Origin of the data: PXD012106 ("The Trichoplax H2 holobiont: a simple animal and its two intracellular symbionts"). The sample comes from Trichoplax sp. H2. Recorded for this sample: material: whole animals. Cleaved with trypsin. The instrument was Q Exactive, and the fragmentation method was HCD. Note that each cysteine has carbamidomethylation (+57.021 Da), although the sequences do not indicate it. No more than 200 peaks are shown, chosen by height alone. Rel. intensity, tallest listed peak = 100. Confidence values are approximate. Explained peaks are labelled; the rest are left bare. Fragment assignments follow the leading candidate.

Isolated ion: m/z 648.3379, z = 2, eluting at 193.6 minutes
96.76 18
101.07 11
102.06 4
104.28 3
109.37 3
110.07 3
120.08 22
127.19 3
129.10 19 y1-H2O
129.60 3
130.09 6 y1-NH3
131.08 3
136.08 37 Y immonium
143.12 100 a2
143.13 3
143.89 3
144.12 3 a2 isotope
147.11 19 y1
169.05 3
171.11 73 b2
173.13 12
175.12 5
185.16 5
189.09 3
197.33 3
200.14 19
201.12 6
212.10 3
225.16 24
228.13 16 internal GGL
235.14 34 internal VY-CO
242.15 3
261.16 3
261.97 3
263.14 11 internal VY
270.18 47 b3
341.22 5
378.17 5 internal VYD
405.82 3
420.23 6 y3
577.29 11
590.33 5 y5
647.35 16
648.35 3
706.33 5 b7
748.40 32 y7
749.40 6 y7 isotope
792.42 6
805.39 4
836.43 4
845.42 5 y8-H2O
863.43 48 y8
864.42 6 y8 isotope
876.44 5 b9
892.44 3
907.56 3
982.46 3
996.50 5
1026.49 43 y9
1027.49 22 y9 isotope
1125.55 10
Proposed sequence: GIVYDTGGLCIK (almost certain)
Modifications: only the fixed ones
Elemental formula: C57H94N14O18S
Intensity explained: 69%
Cleavages seen: 7 of 11
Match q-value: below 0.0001
Source protein: Cytosol aminopeptidase domain-containing protein (TRIADDRAFT_37059, B3RJ17)
Precursor neutral mass: 1294.661 Da